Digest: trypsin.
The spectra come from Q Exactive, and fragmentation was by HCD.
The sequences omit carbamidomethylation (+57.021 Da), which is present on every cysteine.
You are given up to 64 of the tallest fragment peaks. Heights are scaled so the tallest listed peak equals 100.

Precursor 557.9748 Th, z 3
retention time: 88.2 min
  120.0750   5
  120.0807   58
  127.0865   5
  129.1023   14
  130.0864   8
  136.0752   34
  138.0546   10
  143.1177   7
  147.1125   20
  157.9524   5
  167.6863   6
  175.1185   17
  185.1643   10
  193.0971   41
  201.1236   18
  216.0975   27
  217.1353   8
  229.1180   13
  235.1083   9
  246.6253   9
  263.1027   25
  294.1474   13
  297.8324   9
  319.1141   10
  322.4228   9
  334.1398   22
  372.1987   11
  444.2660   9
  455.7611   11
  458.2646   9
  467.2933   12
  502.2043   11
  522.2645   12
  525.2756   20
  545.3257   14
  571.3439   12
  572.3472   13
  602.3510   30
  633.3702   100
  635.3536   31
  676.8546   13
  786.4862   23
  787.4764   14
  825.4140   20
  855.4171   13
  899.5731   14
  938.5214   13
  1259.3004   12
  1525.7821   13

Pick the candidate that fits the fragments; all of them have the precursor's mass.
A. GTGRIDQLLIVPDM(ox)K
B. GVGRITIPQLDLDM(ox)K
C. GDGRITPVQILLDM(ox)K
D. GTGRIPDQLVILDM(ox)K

D, peptide GTGRIPDQLVILDM(ox)K. How many b and y ions match? 5 for A, 4 for B, 5 for C and 9 for D.

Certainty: 0.99
Assignments: 635.3536 -> y5, 216.0975 -> b3, 825.4140 -> b8, 147.1125 -> y1, 129.1023 -> y1-H2O, 938.5214 -> b9, 1525.7821 -> b14, 294.1474 -> y2, 571.3439 -> y5-CH4SO, 522.2645 -> y4, 372.1987 -> b4, 130.0864 -> y1-NH3